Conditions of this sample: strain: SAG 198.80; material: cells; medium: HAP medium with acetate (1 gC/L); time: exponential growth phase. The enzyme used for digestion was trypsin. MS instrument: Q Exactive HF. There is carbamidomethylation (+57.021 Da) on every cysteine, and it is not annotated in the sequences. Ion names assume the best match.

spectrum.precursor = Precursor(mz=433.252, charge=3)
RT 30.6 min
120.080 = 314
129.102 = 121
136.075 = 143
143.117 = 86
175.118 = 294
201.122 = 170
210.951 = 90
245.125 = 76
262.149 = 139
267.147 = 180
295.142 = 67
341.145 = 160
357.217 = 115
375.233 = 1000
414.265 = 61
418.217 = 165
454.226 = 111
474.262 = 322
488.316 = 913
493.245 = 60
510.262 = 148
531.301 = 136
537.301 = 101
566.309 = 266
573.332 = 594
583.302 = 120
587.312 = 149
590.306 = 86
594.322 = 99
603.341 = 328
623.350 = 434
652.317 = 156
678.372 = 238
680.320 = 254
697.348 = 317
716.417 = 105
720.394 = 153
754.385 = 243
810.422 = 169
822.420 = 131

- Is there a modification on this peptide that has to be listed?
  No, there is none to report.

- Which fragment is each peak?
  375.233 → y3
488.316 → y4
697.348 → b6
175.118 → y1
680.320 → b6-NH3
201.122 → a2
341.145 → PEN internal
262.149 → y2
583.302 → b5
357.217 → y9(3+)
454.226 → PENL internal
245.125 → y2-NH3

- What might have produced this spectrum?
  #1 DLKPENLLLSR | near certain, 99%